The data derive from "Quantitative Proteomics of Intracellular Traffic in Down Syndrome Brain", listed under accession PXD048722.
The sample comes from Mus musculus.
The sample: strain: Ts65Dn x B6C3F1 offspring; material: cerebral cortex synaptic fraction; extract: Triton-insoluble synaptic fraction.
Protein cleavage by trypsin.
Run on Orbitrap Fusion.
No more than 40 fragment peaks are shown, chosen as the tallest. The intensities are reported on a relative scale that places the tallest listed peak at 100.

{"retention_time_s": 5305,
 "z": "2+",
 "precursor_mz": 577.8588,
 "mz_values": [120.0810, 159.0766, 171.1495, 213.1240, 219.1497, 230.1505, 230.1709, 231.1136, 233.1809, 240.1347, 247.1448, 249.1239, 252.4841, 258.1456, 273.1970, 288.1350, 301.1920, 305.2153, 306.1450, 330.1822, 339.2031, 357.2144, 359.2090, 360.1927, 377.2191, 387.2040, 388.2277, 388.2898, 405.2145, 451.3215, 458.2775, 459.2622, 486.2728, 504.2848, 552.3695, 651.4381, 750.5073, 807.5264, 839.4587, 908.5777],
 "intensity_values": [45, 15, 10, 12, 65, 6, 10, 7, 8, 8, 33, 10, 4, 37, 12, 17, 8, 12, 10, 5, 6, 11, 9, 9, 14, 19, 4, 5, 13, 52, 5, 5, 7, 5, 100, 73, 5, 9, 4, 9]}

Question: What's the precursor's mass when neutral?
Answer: Result 1153.703 Da; calc: (m/z − 1.00728) × 2.

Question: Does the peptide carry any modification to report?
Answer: Reportable modification: yes; a TMTpro tag on K8.

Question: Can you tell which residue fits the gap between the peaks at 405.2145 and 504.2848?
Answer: Difference 99.0703, in line with valine (V) (residue mass 99.0684).

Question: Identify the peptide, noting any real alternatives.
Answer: VFTGVVTK(+304.21)
ID confidence: 0.99

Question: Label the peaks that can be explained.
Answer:
552.37	y2
651.44	y3
219.15	a2
451.32	y1
120.08	imm F
258.15	internal TGV
247.14	b2
387.20	b4-H2O
288.14	internal FTG-H2O
159.08	internal TG
377.22	a4
405.21	b4
305.22	tag ion
357.21	internal TGVV
306.15	internal FTG
249.12	internal FT
908.58	y6
807.53	y5
240.13	internal TGV-H2O
231.11	internal FT-H2O
486.27	b5-H2O
330.18	b3-H2O
504.28	b5
750.51	y4

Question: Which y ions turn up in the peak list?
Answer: y1, y2, y3, y4, y5 and y6.

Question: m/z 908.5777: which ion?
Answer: It is y6 at m/z 908.5777: the last 6 residues (TGVVTK), charge 1+.